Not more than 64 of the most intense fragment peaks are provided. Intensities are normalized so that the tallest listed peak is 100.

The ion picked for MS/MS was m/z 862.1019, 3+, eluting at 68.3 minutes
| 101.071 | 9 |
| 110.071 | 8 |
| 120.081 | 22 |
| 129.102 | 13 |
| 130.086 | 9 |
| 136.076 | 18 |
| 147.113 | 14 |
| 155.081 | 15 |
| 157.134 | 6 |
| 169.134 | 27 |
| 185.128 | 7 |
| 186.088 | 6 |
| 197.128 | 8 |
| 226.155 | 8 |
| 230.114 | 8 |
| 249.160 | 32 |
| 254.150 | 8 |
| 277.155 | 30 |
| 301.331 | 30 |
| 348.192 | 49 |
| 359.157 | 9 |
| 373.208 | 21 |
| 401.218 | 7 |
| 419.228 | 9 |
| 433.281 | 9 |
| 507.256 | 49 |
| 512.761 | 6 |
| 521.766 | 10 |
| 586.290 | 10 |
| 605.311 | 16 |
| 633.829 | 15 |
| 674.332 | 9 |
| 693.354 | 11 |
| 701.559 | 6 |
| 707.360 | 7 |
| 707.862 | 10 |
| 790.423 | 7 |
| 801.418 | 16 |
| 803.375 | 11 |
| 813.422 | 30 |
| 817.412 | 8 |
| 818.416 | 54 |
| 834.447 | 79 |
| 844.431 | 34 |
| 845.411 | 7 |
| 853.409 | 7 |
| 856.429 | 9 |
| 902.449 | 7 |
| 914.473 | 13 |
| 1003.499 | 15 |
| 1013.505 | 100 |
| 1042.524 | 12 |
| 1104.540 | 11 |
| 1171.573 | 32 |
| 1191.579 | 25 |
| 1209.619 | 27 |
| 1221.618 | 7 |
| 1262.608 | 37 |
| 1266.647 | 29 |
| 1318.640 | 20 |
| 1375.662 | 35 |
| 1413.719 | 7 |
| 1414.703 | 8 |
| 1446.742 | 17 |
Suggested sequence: ANSVRN[+0.9840]AVTQEFGPVPDTARYYK
Assignment confidence: favoured, 75%
Alternatives: AN[+0.9840]SVRNAVTQEFGPVPDTARYYK [outside chance, 10%]
Same sequence; the site is what is uncertain.
Protein match: Aconitate hydratase, mitochondrial (Aco2, Q99KI0) | Position in protein: 629-651
Fragment assignments (best match): y(1) 147.113, y(6) 801.418, y(6)++ 401.218, y(8) 1013.505, y(8)++ 507.256, y(10) 1209.619, y(10)++ 605.311, y(11) 1266.647, y(11)++ 633.829, y(12) 1413.719, y(12)++ 707.360, b(2) 186.088, b(8) 813.422, b(9) 914.473, b(10) 1042.524, b(10)++ 521.766, b(11) 1171.573, b(11)++ 586.290, b(12) 1318.640, b(13) 1375.662, y(1)-H2O 129.102, y(1)-NH3 130.086, y(21)-NH3++ 1191.579, b(10)-H2O++ 512.761, prec-NH3+++ 856.429, int. GP 155.081, int. PV-CO 169.134, int. PV 197.128, int. TQ 230.114, int. GPV 254.150, int. TQE 359.157, immonium Q 101.071, immonium F 120.081, immonium Y 136.076, y(12)++ iso1 707.862

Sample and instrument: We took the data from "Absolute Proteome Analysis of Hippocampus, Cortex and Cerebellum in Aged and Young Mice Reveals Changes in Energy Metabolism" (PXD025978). The sample is from Mus musculus. The sample: strain: C57BL/10J; extract: SDS lysate, MED FASP LysC and trypsin digest. Digested with trypsin. Setup: Q Exactive HF, HCD.